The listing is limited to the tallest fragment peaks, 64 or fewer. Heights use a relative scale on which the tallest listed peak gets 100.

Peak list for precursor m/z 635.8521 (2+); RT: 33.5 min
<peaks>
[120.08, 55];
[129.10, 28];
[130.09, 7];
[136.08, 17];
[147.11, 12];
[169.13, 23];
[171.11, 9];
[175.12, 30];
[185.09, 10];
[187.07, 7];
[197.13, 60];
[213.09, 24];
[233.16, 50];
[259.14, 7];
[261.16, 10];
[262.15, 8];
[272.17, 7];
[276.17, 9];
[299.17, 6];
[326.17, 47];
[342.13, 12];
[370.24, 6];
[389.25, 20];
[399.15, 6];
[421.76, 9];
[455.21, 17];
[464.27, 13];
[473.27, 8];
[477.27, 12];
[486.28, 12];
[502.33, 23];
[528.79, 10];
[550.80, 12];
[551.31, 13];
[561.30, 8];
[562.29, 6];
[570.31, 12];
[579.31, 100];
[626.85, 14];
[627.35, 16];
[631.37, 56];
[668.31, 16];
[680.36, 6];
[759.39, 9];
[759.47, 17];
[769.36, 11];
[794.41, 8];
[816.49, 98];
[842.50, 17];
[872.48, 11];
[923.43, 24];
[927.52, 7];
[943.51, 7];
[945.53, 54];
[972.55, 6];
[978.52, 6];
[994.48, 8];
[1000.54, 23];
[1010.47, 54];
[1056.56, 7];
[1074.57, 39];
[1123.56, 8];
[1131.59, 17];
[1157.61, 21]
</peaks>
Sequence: [Delta:H(2)C(2)]-IGEEGKELLTR
Estimated probability: 35%
Neutral mass: 1269.690 Da
Fragment annotation: {"a2": 169.13, "y1": 175.12, "GE internal": 187.07, "b2": 197.13, "y2-NH3": 259.14, "y2": 276.17, "b3": 326.17, "y3": 389.25, "b4": 455.21, "y8-H2O^2+": 464.27, "y8^2+": 473.27, "y4": 502.33, "y9-H2O^2+": 528.79, "precursor-H2O^2+": 626.85, "precursor-H2O^2+ iso1": 627.35, "y5": 631.37, "y6": 759.47, "b7": 769.36, "y7": 816.49, "y8-H2O": 927.52, "y8": 945.53, "y9-H2O": 1056.56, "y9": 1074.57, "y10": 1131.59}

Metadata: The sample under study is from Flavobacterium johnsoniae UW101. Recorded for this sample: strain: UW101; extract: SDS-PAGE gel bands, trypsin digest. Cleaved with trypsin. MS used: Orbitrap Fusion Lumos.